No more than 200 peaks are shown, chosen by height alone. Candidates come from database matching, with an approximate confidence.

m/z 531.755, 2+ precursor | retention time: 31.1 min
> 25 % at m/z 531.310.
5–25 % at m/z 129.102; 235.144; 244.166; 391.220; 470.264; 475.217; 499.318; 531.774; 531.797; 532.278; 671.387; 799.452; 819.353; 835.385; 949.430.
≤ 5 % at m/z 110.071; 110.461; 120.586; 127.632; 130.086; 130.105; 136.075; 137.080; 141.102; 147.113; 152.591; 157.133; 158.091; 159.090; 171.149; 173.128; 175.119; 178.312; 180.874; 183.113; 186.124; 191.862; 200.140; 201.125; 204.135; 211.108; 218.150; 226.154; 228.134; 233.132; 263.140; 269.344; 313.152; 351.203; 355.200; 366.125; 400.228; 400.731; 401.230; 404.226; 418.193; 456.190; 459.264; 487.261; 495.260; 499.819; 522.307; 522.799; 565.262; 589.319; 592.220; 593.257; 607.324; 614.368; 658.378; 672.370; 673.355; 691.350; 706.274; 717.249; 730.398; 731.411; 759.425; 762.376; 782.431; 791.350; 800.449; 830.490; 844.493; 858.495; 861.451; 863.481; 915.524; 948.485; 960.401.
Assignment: INC(nem)HPEPK
ID confidence: firm
Also possible: none
Mods: N-ethylmaleimide on C3
Calculated mass: 1061.4964 Da
Explained intensity: 24%
Backbone bonds with an ion: 6 of 7
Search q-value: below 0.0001
Precursor neutral mass: 1061.495 Da
Residues the ladder does not order: P5-E6
Peak annotations:
imm H 110.071
y1-H2O 129.102
y1-NH3 130.086
y1-H2O M+1 130.105
y1 147.113
a2 200.140
b2-NH3 211.108
y2-H2O 226.154
b2 228.134
y2 244.166
y3-H2O 355.200
y6(2+) 418.193
b3 456.190
y4 470.264
y7(2+) 475.217
a4 565.262
y5-H2O 589.319
C(nem)HPE internal 592.220
b4 593.257
y5 607.324
a6 791.350
b6 819.353
y6 835.385
y7 949.430

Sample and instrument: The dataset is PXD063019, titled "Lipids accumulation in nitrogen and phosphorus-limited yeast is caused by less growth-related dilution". The study's record names Yarrowia lipolytica and Rhodotorula toruloides. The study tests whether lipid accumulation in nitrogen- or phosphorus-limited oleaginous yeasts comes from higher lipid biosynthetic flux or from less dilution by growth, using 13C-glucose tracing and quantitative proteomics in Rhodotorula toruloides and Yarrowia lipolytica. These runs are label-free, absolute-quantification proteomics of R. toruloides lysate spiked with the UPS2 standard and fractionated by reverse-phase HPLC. The sample: strain: IFO0880; material: cells; method: label-free data-dependent acquisition, Orbitrap Fusion Lumos. For digestion, trypsin was used. Peptide fragmentation: HCD.